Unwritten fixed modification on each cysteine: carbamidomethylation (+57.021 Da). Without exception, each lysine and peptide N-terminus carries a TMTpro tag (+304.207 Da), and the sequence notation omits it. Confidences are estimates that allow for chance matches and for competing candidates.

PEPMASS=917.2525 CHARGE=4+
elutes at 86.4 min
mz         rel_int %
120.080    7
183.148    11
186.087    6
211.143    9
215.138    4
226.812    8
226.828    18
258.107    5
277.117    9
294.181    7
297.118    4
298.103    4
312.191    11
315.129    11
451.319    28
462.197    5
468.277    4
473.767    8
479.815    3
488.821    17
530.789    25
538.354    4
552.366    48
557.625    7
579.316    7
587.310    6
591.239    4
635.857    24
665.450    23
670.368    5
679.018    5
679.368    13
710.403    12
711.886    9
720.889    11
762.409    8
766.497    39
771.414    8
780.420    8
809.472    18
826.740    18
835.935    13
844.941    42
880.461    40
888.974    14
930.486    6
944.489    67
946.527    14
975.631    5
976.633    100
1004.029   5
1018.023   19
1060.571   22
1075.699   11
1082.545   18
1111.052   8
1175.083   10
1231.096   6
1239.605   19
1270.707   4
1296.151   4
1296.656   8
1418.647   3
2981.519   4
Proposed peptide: YIEVHNPLSTTEAQFEGQEIVPITLTK
ID confidence: 0.99
Error: -1.1 ppm
Matched intensity: 87%
Backbone bonds with an ion: 23 of 26
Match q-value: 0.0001
Annotation: 451.319 (y1), 552.366 (y2), 665.450 (y3), 766.497 (y4), 976.633 (y6), 488.821 (y6(2+)), 1075.699 (y7), 538.354 (y7(2+)), 468.277 (b1), 710.403 (b3), 809.472 (b4), 946.527 (b5), 473.767 (b5(2+)), 1060.571 (b6), 530.789 (b6(2+)), 579.316 (b7(2+)), 1270.707 (b8), 635.857 (b8(2+)), 679.368 (b9(2+)), 780.420 (b11(2+)), 844.941 (b12(2+)), 880.461 (b13(2+)), 944.489 (b14(2+)), 1018.023 (b15(2+)), 1082.545 (b16(2+)), 1111.052 (b17(2+)), 1175.083 (b18(2+)), 1239.605 (b19(2+)), 1296.151 (b20(2+)), 479.815 (y6-H2O(2+)), 670.368 (b9-H2O(2+)), 720.889 (b10-H2O(2+)), 771.414 (b11-H2O(2+)), 835.935 (b12-H2O(2+)), 1231.096 (b19-NH3(2+)), 183.148 (int(PL-CO)), 186.087 (int(GQ)), 211.143 (int(PL)), 215.138 (int(IT)), 258.107 (int(QE)), 277.117 (int(FE)), 294.181 (int(PIT-H2O)), 297.118 (int(EGQ-H2O)), 312.191 (int(PIT)), 315.129 (int(EGQ)), 462.197 (int(QFEG)), 120.080 (imm(F)), 1296.656 (b20(2+) M+1)

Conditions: Digestion: trypsin. Instrument | Orbitrap Fusion Lumos.